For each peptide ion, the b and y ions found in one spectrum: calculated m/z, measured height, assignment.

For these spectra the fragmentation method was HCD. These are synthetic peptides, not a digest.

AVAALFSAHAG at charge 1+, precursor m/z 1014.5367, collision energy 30
171.113 9 b2
242.150 28 b3
284.135 100 y3
313.187 47 b4
355.172 22 y4
426.271 30 b5
442.204 45 y5
573.340 15 b6
589.273 23 y6
660.372 13 b7
702.357 14 y7
731.409 6 b8
773.394 9 y8
844.431 11 y9
868.468 51 b9
939.505 45 b10

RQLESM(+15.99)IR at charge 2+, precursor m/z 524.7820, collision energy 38
175.119 100 y1
264.150 3 b4^2
285.167 9 b2
288.203 20 y2
307.666 4 b5^2
398.251 12 b3
437.726 2 b7^2
522.270 8 y4
527.294 49 b4
614.326 33 b5
651.313 5 y5
761.361 23 b6
764.397 7 y6
874.445 5 b7
892.456 9 y7

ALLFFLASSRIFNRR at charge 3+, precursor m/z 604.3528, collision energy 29
175.119 17 y1
185.128 33 b2
298.213 20 b3
445.281 7 b4
518.294 7 y8^2
553.812 20 y9^2
592.349 3 b5
610.355 37 y10^2
683.889 70 y11^2
757.423 100 y12^2
813.965 67 y13^2

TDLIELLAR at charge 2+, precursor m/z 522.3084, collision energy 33
175.119 8 y1
217.082 44 b2
246.156 8 y2
330.166 39 b3
359.240 11 y3
443.250 3 b4
472.324 26 y4
572.293 2 b5
601.367 100 y5
714.451 60 y6
827.535 32 y7
942.562 6 y8

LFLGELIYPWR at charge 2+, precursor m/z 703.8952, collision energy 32
175.119 17 y1
261.160 73 b2
458.251 38 y3
560.308 7 b5
621.314 62 y4
673.392 4 b6
734.398 54 y5
847.482 40 y6
976.525 22 y7
1033.547 100 y8
1146.631 80 y9

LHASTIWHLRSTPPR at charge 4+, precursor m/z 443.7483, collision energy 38
175.119 21 y1
251.150 52 b2
272.172 8 y2
321.854 10 y8^3
322.187 22 b3
357.206 7 y6^2
369.224 19 y3
383.881 2 y9^3
409.219 4 b4
413.748 37 y7^2
470.272 5 y4
482.278 100 y8^2
510.267 11 b5
557.304 15 y5
575.317 99 y9^2
623.351 5 b6
631.859 19 y10^2
682.383 14 y11^2
725.899 16 y12^2
761.418 7 y13^2
826.489 1 y7

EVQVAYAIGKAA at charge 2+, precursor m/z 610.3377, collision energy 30
161.092 9 y2
229.118 31 b2
289.187 25 y3
346.208 89 y4
357.177 86 b3
456.245 20 b4
459.293 51 y5
527.282 12 b5
530.330 52 y6
693.393 72 y7
761.383 14 b7
764.430 100 y8
863.499 49 y9
991.557 37 y10

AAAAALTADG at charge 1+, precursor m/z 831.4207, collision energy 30
214.119 10 b3
285.156 49 b4
356.193 100 b5
469.277 88 b6
476.235 18 y5
547.272 10 y6
570.325 53 b7
641.362 20 b8
756.389 16 b9

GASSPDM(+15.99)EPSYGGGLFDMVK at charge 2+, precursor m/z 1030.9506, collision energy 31
129.066 5 b2
147.113 11 y1
216.098 4 b3
246.181 8 y2
303.130 2 b4
377.222 10 y3
492.249 11 y4
635.810 5 y12^2
639.317 13 y5
662.245 2 b7
752.401 4 y6
791.288 3 b8
809.423 5 y7
866.444 10 y8
879.889 22 y16^2
923.466 32 y9
1086.529 13 y10
1173.561 8 y11
1270.614 100 y12
1399.656 12 y13
1546.692 3 y14
1661.719 2 y15
1758.771 5 y16